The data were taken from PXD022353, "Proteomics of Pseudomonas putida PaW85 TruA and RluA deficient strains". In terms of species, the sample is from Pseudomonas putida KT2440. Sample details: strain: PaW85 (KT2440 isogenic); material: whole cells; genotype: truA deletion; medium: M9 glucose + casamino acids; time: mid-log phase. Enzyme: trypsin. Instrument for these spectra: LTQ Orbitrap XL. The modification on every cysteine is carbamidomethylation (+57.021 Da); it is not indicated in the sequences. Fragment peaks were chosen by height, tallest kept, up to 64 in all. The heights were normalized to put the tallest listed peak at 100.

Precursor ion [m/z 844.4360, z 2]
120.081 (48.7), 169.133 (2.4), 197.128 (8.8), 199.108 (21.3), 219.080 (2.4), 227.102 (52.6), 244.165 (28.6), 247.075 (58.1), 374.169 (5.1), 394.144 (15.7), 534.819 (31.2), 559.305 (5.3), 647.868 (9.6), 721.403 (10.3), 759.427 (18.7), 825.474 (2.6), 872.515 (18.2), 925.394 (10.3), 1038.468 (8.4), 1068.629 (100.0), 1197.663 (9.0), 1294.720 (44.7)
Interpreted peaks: y2 at 244.165 | y5 at 559.305 | y7 at 759.427 | y8 at 872.515 | y10 at 1068.629 | y10 2+ at 534.819 | y11 at 1197.663 | y12 at 1294.720 | y12 2+ at 647.868 | y13 2+ at 721.403 | b2 at 247.075 | b3 at 394.144 | a2 at 219.080 | int(PV-CO) at 169.133 | int(PV) at 197.128 | int(PE-CO) at 199.108 | int(PE) at 227.102 | int(FPE) at 374.169 | imm F at 120.081
Best candidate: MDFPEPVISLSVEPK, probability 0.99
Mods: none
Chemical formula: C77H122N16O24S
Precursor error: +2.1 ppm
Matched intensity: 96%
Backbone bonds with an ion: 8 of 14
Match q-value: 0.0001
Protein's organism: Pseudomonas putida
Precursor neutral mass: 1686.857 Da
Residues the ladder does not order: M1-D2, P6-V7, S9-L10, S11-E13, P14-K15